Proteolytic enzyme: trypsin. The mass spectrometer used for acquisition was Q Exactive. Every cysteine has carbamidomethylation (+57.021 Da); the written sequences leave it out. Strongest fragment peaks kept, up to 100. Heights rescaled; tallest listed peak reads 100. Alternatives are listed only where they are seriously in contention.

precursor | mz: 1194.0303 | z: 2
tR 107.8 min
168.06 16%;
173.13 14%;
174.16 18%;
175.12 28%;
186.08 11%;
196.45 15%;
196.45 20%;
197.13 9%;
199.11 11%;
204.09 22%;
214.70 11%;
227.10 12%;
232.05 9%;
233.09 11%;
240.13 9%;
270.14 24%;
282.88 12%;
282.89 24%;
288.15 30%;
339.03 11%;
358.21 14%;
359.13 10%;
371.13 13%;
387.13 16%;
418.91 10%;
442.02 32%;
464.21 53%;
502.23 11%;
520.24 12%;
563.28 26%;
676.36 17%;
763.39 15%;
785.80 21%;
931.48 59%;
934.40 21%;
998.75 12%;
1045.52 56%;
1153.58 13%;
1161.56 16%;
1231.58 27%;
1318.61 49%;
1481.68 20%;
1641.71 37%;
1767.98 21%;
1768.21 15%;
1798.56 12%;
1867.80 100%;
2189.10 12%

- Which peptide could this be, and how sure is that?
  SLSMTPECYSADNPASLVSSDR 99%

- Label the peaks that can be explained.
  173.13: a2; 175.12: y1; 199.11: internal TP; 227.10: internal PE; 233.09: internal MT; 270.14: b3-18; 288.15: b3; 387.13: internal PEC; 464.21: y4; 502.23: b5-18; 520.24: b5; 563.28: y5; 676.36: y6; 763.39: y7; 931.48: y9; 934.40: y17^2; 1045.52: y10; 1231.58: y12; 1318.61: y13; 1481.68: y14; 1641.71: y15; 1867.80: y17

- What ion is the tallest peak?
  The peak at m/z 1867.80 is the ion y17, which here means the last 17 residues (PECYSADNPASLVSSDR), charge 1+.

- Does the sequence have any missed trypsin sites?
  It has none.

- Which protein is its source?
  Receptor (TNFRSF)-interacting serine-threonine kinase 1, like (ripk1l, A0A671Y7F5), residues 320 to 341.

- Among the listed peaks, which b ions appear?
  b3 and b5.